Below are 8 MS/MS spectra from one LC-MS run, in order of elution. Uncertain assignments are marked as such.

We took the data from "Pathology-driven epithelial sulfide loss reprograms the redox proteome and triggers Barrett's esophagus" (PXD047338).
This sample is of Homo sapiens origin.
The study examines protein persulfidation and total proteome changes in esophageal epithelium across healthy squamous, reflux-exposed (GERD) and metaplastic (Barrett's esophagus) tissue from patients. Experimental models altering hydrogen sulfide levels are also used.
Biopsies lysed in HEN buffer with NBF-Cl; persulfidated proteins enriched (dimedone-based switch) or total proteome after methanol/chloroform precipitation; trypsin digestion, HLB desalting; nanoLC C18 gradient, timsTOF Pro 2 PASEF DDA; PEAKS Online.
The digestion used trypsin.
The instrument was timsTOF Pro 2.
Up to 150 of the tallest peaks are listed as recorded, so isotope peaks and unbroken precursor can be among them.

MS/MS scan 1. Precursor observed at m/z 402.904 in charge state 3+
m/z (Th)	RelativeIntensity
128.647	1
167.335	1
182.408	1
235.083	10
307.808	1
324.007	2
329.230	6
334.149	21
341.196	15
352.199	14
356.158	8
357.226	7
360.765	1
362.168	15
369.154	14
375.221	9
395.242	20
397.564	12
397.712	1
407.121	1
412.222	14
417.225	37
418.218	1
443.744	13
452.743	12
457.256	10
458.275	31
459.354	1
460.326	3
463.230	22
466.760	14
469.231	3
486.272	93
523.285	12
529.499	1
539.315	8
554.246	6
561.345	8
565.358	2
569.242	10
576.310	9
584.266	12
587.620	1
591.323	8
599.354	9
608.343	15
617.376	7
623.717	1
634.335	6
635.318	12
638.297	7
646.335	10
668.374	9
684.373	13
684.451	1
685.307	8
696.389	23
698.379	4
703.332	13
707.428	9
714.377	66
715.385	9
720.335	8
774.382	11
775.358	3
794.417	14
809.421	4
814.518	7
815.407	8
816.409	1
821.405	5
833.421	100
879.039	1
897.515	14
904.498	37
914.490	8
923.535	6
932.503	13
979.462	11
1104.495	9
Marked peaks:
  608.343 y5
  357.226 b3
  486.272 b4
  599.354 b5
  833.421 b7
  417.225 b7(2+)
  932.503 b8
  466.760 b8(2+)
  591.323 y5-NH3
  815.407 b7-H2O
  914.490 b8-H2O
  329.230 a3
  458.275 a4
  816.409 b7-H2O 13C
Matches:
1) LRSEID(-18.01)HVKK [very weak, 30%]

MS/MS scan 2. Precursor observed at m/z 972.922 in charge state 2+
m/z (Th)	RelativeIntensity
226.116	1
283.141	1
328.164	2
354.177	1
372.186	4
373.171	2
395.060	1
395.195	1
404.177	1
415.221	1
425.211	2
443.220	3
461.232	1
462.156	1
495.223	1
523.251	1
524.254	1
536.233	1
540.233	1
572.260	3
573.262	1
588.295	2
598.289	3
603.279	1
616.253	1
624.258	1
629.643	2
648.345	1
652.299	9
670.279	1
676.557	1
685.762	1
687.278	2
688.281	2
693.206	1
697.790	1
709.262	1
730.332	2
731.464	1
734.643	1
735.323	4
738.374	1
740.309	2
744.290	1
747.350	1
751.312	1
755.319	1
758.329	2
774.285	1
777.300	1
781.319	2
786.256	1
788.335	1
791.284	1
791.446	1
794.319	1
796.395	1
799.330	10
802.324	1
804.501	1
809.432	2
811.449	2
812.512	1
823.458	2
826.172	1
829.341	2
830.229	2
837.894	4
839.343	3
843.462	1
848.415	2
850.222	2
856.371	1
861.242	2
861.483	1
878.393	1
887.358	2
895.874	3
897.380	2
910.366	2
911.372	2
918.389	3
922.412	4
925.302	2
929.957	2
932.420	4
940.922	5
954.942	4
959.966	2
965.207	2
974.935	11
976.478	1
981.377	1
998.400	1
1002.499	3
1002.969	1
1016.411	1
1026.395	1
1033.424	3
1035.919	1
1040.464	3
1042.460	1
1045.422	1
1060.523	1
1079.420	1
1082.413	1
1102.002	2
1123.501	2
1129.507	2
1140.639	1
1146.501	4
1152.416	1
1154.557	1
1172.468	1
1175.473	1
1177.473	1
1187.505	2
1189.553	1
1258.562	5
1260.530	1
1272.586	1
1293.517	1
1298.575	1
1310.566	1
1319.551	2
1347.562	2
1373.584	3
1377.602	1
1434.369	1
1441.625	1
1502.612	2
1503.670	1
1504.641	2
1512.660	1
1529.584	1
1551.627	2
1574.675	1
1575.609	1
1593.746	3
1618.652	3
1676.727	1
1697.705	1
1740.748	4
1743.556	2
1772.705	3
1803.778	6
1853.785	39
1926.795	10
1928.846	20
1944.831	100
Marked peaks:
  799.330 y6
  1040.464 y8
  1187.505 y9
  1258.562 y10
  1373.584 y11
  687.278 y11(2+)
  1502.612 y12
  372.186 b4
  443.220 b5
  572.260 b6
  758.329 b8
  1033.424 b10
  1146.501 b11
  1697.705 b15
  781.319 y6-H2O
  1123.501 y9-CH4SO
  829.341 y14-NH3(2+)
  354.177 b4-H2O
  425.211 b5-H2O
  740.309 b8-H2O
  887.358 b9-H2O
  1016.411 b10-NH3
  730.332 a8
  940.922 precursor-CH4SO(2+)
  1944.831 precursor
  573.262 b6 13C
Matches:
1) AAQTAEDAM(+15.99)QIM(+31.99)EQMTK [very weak, 25%]
2) AAQTAEDAM(+15.99)QIMEQM(+31.99)TK [very weak, 15%]
The doubt is over which residue is modified.

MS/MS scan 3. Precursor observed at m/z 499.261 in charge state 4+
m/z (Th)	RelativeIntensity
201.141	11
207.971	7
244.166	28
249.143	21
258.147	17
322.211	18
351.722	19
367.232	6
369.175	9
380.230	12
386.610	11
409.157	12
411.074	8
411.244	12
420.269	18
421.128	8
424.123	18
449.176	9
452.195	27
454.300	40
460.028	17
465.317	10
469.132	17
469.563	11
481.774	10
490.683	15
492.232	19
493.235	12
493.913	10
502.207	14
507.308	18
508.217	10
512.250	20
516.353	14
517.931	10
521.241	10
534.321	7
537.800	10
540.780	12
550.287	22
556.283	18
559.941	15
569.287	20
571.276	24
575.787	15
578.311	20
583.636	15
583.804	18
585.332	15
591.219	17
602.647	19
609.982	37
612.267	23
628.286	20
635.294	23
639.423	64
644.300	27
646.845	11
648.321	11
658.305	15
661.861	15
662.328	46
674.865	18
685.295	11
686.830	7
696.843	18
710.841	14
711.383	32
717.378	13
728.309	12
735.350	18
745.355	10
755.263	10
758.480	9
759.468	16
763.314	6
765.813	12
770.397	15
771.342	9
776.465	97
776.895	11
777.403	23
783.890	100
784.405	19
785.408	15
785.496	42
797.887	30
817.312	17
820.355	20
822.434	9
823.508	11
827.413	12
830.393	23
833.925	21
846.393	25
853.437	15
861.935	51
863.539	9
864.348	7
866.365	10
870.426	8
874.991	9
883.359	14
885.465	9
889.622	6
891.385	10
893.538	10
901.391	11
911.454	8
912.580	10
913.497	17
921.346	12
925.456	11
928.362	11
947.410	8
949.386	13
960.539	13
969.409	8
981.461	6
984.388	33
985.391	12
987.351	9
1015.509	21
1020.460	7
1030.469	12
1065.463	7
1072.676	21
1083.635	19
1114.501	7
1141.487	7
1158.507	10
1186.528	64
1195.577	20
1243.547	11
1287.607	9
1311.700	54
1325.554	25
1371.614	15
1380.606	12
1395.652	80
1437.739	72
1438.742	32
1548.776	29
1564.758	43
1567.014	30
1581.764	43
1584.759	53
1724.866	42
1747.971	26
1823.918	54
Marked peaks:
  244.166 y2
  454.300 y4
  639.423 y6
  776.465 y7
  661.861 y11(2+)
  1437.739 y12
  783.890 y13(2+)
  861.935 y15(2+)
  1823.918 y16
  380.230 y7-NH3(2+)
  1548.776 y13-H2O
  853.437 y15-NH3(2+)
  911.454 b9-H2O
  1438.742 y12 13C
Matches:
1) GITGVEDKESW(+15.99)HGKPLPK [moderate, 70%]

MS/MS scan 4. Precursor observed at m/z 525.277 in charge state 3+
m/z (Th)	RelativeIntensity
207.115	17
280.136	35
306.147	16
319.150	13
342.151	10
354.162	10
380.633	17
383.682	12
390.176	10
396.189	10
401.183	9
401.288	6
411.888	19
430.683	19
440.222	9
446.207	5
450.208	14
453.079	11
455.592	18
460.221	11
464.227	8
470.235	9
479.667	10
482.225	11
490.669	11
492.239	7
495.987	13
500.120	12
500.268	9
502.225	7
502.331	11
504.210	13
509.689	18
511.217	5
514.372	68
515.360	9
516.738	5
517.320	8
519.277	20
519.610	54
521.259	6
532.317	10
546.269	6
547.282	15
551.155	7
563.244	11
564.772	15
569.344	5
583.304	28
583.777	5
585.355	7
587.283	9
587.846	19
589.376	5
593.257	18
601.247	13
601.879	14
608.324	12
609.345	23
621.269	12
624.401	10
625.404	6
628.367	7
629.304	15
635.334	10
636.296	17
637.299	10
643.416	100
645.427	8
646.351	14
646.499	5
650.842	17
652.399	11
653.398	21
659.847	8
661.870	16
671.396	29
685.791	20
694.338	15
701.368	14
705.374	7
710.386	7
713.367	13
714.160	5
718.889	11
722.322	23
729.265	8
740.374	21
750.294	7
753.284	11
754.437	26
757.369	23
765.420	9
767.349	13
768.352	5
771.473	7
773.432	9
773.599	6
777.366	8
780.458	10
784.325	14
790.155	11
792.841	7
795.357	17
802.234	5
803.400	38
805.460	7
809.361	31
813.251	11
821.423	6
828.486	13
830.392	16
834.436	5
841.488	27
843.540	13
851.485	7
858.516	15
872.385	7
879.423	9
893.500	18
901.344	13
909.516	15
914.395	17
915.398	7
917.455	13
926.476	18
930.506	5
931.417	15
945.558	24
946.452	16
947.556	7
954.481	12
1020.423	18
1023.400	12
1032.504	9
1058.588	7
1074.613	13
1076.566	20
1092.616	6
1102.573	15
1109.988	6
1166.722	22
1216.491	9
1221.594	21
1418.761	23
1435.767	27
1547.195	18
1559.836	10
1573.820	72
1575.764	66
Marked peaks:
  401.288 y3
  514.372 y4
  643.416 y5
  771.473 y6
  858.516 y7
  1092.616 y9
  718.889 y12(2+)
  629.304 b5
  931.417 b8
  587.283 b10(2+)
  754.437 y6-NH3
  841.488 y7-NH3
  1074.613 y9-H2O
  659.847 y11-NH3(2+)
  1418.761 y12-H2O
  710.386 y12-NH3(2+)
  464.227 b4-H2O
  306.147 b5-H2O(2+)
  914.395 b8-NH3
  519.277 precursor-H2O(3+)
  519.610 precursor-NH3(3+)
  915.398 b8-NH3 13C
Matches:
1) HTDKFSSQELILR [weak, 45%]

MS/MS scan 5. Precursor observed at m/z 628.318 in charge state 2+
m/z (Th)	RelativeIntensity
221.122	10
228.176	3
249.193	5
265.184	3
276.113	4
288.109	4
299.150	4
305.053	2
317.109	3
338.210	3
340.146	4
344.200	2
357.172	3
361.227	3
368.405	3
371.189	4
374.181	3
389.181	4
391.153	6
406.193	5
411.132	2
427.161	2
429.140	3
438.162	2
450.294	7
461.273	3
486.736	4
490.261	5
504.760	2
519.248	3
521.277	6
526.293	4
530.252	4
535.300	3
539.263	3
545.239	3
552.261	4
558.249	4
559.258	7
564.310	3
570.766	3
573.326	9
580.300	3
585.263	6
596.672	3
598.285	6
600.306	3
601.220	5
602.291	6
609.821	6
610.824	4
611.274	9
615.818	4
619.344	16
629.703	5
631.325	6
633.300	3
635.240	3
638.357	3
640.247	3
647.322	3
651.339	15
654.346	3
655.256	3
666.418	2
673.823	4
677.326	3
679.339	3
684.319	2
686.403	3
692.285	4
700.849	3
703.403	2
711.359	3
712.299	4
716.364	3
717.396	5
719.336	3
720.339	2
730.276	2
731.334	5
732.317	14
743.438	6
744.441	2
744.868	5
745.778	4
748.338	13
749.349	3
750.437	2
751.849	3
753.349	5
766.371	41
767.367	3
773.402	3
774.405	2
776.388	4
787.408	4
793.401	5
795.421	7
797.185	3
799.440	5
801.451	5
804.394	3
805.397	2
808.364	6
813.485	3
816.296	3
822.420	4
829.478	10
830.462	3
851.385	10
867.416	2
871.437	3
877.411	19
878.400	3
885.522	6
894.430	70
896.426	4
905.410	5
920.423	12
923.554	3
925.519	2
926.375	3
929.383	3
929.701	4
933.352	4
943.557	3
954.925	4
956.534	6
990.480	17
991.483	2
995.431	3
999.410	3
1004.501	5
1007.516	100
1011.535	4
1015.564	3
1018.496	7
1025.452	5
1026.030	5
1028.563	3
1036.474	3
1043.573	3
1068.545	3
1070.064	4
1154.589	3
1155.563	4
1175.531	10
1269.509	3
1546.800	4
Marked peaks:
  651.339 y5
  766.371 y6
  894.430 y7
  1007.516 y8
  1154.589 y9
  490.261 b4
  719.336 b6
  877.411 y7-NH3
  990.480 y8-NH3
  344.200 b3-H2O
  317.109 int DNS
  720.339 b6 13C
  991.483 y8-NH3 13C
Matches:
1) TFLQDNSW(+3.99)IK [strong, 85%]
Modified residues: oxidation to kynurenine on W8; Share of listed intensity explained: 33%; From protein: Sciellin (SCEL, O95171)

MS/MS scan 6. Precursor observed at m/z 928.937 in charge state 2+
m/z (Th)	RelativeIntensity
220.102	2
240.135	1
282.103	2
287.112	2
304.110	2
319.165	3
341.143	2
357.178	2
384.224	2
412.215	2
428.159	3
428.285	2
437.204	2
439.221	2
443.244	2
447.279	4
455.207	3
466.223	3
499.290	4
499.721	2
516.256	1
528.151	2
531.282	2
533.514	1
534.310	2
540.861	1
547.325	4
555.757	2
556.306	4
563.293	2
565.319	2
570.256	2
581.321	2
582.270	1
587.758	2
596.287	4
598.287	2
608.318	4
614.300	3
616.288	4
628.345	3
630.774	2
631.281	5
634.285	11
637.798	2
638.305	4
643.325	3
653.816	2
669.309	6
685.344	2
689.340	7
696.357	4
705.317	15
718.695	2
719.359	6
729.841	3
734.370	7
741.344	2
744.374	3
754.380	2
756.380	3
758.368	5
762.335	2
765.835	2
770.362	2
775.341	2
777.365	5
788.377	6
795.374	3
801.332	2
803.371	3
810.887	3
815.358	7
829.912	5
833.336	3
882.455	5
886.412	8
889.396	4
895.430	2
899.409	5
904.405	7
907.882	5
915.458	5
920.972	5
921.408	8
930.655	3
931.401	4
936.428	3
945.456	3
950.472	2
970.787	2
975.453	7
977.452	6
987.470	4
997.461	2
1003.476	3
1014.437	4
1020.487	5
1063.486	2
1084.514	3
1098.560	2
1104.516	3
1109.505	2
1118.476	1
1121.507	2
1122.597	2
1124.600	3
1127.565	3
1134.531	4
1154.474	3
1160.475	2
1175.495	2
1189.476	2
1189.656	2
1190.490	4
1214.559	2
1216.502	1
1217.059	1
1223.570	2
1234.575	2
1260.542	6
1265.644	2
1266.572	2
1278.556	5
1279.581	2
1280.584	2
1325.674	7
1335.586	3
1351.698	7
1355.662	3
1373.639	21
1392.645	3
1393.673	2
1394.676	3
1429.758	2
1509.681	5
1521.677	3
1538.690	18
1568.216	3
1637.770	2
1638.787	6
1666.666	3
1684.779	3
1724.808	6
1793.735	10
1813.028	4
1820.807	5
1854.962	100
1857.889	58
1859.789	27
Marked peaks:
  319.165 y3
  466.223 y4
  795.374 y7
  1223.570 y13
  634.285 b6
  705.317 b7
  762.335 b8
  904.405 b10
  975.453 b11
  1278.556 b14
  1538.690 b16
  1637.770 b17
  1724.808 b18
  777.365 y7-H2O
  936.428 y9-NH3
  1134.531 y12-H2O
  815.358 b9-H2O
  886.412 b10-H2O
  1260.542 b14-H2O
  1373.639 b15-H2O
  1521.677 b16-NH3
  304.110 int SES
Matches:
1) YTPSGQAGAAASESLFVSN [very strong, 99%]
Modified residues: none; Share of listed intensity explained: 20%; From protein: Fructose-bisphosphate aldolase A (ALDOA, P04075)

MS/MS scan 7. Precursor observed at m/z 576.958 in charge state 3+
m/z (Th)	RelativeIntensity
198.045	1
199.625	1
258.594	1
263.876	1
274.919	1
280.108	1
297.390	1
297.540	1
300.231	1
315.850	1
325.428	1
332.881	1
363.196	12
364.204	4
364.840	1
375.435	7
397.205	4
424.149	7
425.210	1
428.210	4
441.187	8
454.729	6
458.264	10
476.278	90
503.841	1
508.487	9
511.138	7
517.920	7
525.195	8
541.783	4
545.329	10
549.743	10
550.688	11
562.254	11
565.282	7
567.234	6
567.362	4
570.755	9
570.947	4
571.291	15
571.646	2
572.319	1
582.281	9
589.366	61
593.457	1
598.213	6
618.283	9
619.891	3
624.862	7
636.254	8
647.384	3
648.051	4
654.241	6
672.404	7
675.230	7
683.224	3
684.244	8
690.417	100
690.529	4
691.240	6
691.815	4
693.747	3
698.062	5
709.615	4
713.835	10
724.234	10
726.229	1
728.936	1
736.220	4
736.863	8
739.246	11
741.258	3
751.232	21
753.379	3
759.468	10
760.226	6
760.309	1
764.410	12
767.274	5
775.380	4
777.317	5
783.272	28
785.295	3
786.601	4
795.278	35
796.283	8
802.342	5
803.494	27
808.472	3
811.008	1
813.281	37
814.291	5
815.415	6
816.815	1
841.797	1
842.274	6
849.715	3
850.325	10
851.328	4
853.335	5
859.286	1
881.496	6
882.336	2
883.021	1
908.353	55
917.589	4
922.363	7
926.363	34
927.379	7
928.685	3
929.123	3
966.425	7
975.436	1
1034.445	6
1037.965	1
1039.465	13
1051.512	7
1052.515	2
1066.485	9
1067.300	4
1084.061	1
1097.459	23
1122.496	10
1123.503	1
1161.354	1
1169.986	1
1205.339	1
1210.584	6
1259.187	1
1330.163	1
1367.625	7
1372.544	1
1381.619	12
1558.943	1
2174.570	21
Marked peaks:
  363.196 y3
  476.278 y4
  589.366 y5
  690.417 y6
  803.494 y7
  813.281 b8
  926.363 b9
  1039.465 b10
  458.264 y4-H2O
  672.404 y6-H2O
  795.278 b8-H2O
  908.353 b9-H2O
  1122.496 b11-H2O
  570.947 precursor-H2O(3+)
  571.291 precursor-NH3(3+)
  796.283 b8-H2O 13C
  814.291 b8 13C
  1123.503 b11-H2O 13C
Matches:
1) GLGTDEESILTLLTSR and an aluminium ion in place of three protons (+23.958 Da), position not fixed by the fragments [weak, 40%]

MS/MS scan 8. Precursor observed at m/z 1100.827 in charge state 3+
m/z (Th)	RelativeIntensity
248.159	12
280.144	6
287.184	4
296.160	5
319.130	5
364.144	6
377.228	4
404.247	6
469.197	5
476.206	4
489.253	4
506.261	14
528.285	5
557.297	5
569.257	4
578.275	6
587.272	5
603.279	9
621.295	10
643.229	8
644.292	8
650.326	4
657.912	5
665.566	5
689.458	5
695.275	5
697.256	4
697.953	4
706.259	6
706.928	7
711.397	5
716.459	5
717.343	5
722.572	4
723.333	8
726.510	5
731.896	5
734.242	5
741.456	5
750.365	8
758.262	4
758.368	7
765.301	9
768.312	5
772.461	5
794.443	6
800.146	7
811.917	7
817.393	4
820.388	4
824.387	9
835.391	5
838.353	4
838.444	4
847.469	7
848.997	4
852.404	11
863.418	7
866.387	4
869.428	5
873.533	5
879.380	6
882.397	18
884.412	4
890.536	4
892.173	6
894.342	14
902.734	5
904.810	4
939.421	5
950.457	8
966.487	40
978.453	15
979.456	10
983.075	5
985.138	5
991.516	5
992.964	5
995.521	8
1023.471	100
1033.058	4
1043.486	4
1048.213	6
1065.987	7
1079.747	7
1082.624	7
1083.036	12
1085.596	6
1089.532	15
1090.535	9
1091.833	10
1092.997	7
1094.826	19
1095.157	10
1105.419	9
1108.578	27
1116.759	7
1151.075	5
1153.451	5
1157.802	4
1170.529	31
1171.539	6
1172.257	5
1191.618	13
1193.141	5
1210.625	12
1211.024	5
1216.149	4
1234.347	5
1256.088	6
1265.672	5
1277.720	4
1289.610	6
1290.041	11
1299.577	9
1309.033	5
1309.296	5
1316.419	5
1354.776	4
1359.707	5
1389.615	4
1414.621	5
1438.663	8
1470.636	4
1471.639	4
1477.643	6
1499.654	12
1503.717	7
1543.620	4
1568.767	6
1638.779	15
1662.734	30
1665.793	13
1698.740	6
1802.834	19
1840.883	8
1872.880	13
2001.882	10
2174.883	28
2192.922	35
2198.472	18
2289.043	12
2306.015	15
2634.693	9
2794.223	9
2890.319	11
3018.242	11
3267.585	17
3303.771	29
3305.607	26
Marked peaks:
  248.159 y2
  404.247 y4
  852.404 y7
  1023.471 y9
  1170.529 y10
  1299.577 y11
  1499.654 y13
  1662.734 y14
  2192.922 y19
  2306.015 y20
  1471.639 y25(2+)
  506.261 b5
  621.295 b6
  882.397 b8
  1108.578 b10
  1438.663 b13
  1638.779 b15
  1872.880 b17
  2001.882 b18
  835.391 y7-NH3
  2174.883 y19-H2O
  1389.615 y24-NH3(2+)
  603.279 b6-H2O
  978.453 b9-NH3
  1191.618 b11-H2O
  1094.826 precursor-H2O(3+)
  979.456 b9-NH3 13C
  1095.157 precursor-H2O(3+) 13C
  1171.539 y10 13C
Matches:
1) SGTIFDNFLITNDEAYAEEFGNETW(+31.99)GVTK [strong, 85%]
Modified residues: dioxidation on W25; Share of listed intensity explained: 37%; From protein: Calreticulin (CALR, P27797)